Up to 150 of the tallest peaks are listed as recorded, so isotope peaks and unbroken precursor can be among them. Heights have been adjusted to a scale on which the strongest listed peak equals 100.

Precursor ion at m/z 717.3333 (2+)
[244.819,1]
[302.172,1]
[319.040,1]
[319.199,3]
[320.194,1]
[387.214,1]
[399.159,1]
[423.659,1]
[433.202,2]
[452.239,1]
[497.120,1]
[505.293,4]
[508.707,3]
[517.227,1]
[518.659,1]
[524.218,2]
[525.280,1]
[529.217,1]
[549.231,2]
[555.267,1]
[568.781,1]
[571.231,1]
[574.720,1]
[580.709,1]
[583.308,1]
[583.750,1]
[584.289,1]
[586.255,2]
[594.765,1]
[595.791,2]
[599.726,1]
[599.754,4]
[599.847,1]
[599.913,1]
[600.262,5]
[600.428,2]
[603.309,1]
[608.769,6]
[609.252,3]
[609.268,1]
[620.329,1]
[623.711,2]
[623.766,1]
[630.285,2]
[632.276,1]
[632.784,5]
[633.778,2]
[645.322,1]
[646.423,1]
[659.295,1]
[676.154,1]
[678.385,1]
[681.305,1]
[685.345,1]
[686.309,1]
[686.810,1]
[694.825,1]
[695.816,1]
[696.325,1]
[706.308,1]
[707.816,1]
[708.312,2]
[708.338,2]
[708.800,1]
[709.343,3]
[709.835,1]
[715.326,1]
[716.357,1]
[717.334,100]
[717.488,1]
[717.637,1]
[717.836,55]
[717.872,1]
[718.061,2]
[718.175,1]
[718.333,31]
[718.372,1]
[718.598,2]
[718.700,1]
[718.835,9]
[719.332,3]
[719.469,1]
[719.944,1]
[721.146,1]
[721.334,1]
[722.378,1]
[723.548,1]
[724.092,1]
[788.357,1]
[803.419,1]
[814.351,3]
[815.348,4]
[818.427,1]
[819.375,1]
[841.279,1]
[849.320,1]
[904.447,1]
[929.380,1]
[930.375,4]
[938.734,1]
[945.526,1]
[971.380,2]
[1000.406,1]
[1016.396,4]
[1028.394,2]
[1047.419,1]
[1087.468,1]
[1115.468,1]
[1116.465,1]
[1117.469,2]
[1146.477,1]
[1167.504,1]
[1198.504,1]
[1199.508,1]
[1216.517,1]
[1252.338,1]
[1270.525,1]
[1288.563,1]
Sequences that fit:
1. [Carbamidomethyl]-LPC[Carbamidomethyl]RDDDSVTAK [highly likely]
PTMs: carbamidomethylation on the N-terminus and carbamidomethylation on C3; Formula: C57H96N18O23S; Backbone bonds with an ion: 8 of 11; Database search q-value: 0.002; From protein: ARF GTPase-activating protein GIT2 (Git2, Q66H91); Protein positions: 120-131; Order taken from the database: C3-R4, A11-K12
Labelled peaks: {"319.199": "y3", "505.293": "y5", "620.329": "y6", "583.750": "y10 2+", "632.276": "y11 2+", "584.289": "b4", "814.351": "b6", "929.380": "b7", "1016.396": "b8", "508.707": "b8 2+", "1115.468": "b9", "1216.517": "b10", "608.769": "b10 2+", "302.172": "y3-NH3", "603.309": "y6-NH3", "623.766": "y11-NH3 2+", "681.305": "b5-H2O", "399.159": "b6-NH3 2+", "549.231": "b9-H2O 2+", "1198.504": "b10-H2O", "1199.508": "b10-NH3", "599.754": "b10-H2O 2+", "600.262": "b10-NH3 2+", "1270.525": "b11-NH3", "708.338": "parent-H2O 2+", "717.334": "parent 2+", "529.217": "internal PC[Carbamidomethyl]RD", "609.268": "b10 2+ M+1", "717.836": "parent 2+ M+1", "1116.465": "b9 M+1"}

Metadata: Species of origin: Rattus norvegicus. The study asks which proteins bind P21-activated kinase 1 (PAK1) in oligodendrocytes, to find candidate regulators that keep PAK1 inactive during myelin formation. PAK1 was immunoprecipitated from primary rat oligodendrocyte cultures and its binding partners were identified by mass spectrometry. Conditions of this sample: material: primary oligodendrocyte culture cells; treatment: anti-PAK1 immunoprecipitation; time: 4 days in vitro; extract: PAK1 immunoprecipitate, in-gel trypsin digest. The peptides result from digestion with trypsin. What were the spectra measured on? timsTOF Pro.